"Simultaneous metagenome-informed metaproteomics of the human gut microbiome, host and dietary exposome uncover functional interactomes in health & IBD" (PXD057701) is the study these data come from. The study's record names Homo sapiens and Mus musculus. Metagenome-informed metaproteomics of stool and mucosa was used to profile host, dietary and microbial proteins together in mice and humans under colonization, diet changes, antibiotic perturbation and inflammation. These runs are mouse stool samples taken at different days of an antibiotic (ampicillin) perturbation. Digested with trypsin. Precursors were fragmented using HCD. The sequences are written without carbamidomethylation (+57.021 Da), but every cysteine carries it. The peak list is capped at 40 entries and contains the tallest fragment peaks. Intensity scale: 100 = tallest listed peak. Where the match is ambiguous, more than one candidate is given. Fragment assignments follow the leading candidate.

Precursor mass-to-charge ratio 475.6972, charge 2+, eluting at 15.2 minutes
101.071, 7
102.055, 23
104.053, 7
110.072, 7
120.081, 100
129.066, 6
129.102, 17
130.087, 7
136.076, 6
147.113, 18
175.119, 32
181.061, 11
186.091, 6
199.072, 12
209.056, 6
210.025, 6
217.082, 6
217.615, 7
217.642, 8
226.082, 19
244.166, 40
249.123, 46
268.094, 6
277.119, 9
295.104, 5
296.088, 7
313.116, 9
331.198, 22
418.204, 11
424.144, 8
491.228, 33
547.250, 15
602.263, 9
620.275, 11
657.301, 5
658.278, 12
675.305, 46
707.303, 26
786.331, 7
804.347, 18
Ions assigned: {"a1+": 102.055, "y1-H2O+": 129.102, "y1-NH3+": 130.087, "y1+": 147.113, "b2-H2O+": 226.082, "y2+": 244.166, "b3-H2O+": 313.116, "y3+": 331.198, "y4+": 491.228, "y5-H2O+": 602.263, "y5+": 620.275, "y6+": 707.303}
Possible identities: {"ENSECSPK": 0.99}
Mods: only the fixed ones
Formula: C36H59N11O17S
Mass error: -1.3 ppm
Explained intensity: 36%
Bonds covered: 6 of 7
Source protein: Colipase (Clps, Q9CQC2)
Protein positions: 63-70
Organism: Mus musculus
Precursor neutral mass: 949.380 Da
Cleavage: one end was not made by the enzyme
Stretches of unproven order: E1-N2